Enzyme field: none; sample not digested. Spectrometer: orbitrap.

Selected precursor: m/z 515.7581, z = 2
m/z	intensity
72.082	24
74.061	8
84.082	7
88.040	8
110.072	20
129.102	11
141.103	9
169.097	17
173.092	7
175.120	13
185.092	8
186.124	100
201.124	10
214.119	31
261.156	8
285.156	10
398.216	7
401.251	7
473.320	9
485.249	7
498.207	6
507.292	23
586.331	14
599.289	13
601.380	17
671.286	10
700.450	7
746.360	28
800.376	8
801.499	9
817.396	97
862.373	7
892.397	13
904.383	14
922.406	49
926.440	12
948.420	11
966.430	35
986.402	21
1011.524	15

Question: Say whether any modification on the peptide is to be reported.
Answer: No, none to report.

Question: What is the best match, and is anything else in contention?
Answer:
- NVAFNSHNK 99%

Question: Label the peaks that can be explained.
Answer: 72.082 [immonium V]; 84.082 [immonium K-NH3]; 110.072 [immonium H]; 129.102 [y1-H2O]; 186.124 [a2]; 214.119 [b2]; 261.156 [y2]; 285.156 [b3]; 398.216 [y3]; 485.249 [y4]; 599.289 [y5]; 746.360 [y6]; 800.376 [y7-NH3]; 817.396 [y7]

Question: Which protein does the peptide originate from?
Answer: Transmembrane anterior posterior transformation protein 1 homolog (TAPT1, Q6NXT6), residues 264 to 272.